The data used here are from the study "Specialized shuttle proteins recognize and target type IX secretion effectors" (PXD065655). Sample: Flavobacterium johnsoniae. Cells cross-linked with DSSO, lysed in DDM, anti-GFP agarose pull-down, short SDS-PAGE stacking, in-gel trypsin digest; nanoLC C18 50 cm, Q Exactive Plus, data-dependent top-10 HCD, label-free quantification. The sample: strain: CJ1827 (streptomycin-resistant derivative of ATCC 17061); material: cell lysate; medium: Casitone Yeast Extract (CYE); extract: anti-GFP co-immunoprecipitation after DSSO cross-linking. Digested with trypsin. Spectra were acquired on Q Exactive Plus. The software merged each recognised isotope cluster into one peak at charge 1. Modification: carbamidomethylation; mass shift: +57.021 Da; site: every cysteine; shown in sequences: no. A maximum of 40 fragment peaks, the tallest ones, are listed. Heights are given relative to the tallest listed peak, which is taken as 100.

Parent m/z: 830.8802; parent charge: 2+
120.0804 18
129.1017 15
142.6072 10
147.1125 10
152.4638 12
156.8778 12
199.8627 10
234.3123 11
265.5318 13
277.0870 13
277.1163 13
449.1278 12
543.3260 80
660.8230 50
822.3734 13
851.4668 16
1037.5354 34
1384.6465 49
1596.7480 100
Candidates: {"FEM(+15.99)EAADKDFAATAK": "probable, 90%"}
Chemical formula: C72H109N17O26S
Precursor mass error: +0.5 ppm
Matched intensity: 34%
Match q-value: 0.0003
Precursor neutral mass: 1659.746 Da
Order taken from the database: F1-E2, M3-A5, A6-D7, K8-A14
Assignments: 1384.6465 -> y13, 1037.5354 -> y10, 120.0804 -> imm F, 851.4668 -> y8, 129.1017 -> y1-H2O, 277.1163 -> b2, 822.3734 -> p-NH3++, 147.1125 -> y1